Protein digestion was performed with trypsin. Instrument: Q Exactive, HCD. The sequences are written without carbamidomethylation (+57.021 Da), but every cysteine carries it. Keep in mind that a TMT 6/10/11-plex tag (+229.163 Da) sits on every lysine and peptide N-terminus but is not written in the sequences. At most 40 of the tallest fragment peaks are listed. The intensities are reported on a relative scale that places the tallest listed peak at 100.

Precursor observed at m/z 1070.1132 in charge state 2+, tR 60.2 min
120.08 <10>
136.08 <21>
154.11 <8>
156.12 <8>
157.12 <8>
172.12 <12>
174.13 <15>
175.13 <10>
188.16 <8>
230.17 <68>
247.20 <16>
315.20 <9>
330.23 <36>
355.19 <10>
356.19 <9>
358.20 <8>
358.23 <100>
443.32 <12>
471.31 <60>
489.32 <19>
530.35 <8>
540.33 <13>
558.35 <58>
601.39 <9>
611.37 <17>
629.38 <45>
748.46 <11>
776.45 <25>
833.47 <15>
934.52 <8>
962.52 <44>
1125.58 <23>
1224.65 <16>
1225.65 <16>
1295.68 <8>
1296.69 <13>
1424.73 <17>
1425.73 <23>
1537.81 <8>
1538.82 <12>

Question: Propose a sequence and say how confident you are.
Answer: QLSAFGEYVAEILP[Oxidation]K (strong)

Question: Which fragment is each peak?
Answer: 120.08 (imm F); 136.08 (imm Y); 230.17 (intact tag); 330.23 (a1); 358.23 (b1); 443.32 (a2); 471.31 (b2); 489.32 (y2); 530.35 (a3); 540.33 (b3-H2O); 558.35 (b3); 601.39 (a4); 611.37 (b4-H2O); 629.38 (b4); 748.46 (a5); 776.45 (b5); 833.47 (b6); 934.52 (a7); 962.52 (b7); 1125.58 (b8); 1224.65 (b9); 1225.65 (b9 13C); 1295.68 (b10); 1296.69 (b10 13C); 1424.73 (b11); 1425.73 (b11 13C); 1537.81 (b12); 1538.82 (b12 13C)

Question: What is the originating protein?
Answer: NADH dehydrogenase [ubiquinone] iron-sulfur protein 3, mitochondrial (Ndufs3, Q9DCT2), residues 56 to 70.

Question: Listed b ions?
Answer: b1, b2, b3, b4, b5, b6, b7, b8, b9, b10, b11 and b12.